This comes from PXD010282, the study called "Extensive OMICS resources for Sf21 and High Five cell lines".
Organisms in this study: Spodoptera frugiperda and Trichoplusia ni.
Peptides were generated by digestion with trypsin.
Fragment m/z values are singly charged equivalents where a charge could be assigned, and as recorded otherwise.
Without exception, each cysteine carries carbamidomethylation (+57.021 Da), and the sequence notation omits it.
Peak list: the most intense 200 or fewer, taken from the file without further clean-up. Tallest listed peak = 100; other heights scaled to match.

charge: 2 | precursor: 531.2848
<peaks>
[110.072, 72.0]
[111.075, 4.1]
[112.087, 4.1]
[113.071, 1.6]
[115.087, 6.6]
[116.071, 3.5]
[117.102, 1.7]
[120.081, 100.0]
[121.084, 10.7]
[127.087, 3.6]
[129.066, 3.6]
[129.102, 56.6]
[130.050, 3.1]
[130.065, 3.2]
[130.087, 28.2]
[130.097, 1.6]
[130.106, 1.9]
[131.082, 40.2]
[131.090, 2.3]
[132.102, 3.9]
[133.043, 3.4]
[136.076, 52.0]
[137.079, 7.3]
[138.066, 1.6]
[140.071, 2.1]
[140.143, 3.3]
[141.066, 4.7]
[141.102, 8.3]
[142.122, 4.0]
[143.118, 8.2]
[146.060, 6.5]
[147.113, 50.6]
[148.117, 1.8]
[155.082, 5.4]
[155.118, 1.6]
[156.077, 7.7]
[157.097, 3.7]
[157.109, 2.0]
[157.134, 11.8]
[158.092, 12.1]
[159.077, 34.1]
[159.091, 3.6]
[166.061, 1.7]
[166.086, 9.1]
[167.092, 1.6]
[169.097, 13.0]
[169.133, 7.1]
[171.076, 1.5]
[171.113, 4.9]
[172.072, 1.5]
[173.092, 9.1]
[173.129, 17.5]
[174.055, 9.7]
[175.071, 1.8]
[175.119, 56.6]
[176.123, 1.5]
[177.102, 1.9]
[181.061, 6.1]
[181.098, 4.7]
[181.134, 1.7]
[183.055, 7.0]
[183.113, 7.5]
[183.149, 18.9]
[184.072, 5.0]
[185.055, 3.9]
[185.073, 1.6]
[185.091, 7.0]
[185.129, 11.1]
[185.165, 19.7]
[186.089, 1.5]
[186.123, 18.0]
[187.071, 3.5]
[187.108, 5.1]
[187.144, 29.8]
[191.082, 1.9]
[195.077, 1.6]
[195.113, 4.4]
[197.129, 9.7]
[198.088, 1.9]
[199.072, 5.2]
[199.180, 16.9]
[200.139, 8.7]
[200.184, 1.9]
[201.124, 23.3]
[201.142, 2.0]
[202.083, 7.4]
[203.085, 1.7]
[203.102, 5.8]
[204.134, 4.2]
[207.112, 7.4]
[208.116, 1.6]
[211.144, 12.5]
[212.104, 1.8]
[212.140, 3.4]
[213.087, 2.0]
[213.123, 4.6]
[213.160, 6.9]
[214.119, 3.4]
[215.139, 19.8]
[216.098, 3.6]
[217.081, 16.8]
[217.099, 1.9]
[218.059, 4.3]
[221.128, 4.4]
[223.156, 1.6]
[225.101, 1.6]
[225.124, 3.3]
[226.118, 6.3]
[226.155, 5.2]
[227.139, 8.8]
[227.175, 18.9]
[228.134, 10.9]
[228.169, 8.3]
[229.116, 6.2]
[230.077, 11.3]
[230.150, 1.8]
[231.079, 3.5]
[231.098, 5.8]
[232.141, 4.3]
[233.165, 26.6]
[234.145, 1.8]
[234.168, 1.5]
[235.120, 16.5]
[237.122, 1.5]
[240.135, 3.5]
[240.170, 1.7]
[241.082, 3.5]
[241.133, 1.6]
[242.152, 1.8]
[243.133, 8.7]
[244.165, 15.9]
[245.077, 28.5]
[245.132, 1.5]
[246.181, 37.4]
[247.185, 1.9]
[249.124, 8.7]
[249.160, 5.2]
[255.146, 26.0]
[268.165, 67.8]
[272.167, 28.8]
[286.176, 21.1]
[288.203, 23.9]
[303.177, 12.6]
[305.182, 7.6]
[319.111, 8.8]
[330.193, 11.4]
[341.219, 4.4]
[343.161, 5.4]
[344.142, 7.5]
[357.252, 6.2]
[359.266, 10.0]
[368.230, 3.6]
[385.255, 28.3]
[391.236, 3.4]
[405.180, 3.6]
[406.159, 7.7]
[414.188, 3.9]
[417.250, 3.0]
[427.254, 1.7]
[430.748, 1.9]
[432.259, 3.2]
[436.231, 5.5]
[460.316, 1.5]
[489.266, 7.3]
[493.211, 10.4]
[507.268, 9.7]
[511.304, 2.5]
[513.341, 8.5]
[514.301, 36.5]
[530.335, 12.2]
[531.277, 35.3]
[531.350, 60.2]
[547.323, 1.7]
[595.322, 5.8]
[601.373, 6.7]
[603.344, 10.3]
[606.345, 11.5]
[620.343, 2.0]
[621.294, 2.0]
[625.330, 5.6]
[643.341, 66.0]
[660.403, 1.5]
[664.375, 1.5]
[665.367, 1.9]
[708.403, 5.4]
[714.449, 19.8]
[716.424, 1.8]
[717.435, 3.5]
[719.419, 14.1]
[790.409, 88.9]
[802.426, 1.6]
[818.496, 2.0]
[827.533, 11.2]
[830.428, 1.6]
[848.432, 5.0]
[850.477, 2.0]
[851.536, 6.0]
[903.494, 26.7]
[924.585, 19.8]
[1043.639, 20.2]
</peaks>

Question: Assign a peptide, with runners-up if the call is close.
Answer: {"SALFEELPR": "near certain, 99%"}

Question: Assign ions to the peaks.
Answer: 120.081 (Imm-F), 790.409 (b7), 643.341 (y5), 175.119 (y1), 131.082 (a2), 514.301 (y4), 159.077 (b2), 272.167 (y2), 385.255 (y3), 903.494 (y7), 255.146 (y2-NH3), 244.165 (a3), 158.092 (y1-NH3), 121.084 (Imm-F isotope), 406.159 (int. FEE), 625.330 (y5-H2O), 141.066 (b2-H2O), 112.087 (Imm-R-NH3), 368.230 (y3-NH3), 157.109 (y1-H2O), 176.123 (y1 isotope)

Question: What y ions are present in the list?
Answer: y1, y2, y3, y4, y5 and y7.

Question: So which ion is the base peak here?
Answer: The peak at m/z 120.081 is the ion Imm-F, which here means the immonium ion of phenylalanine.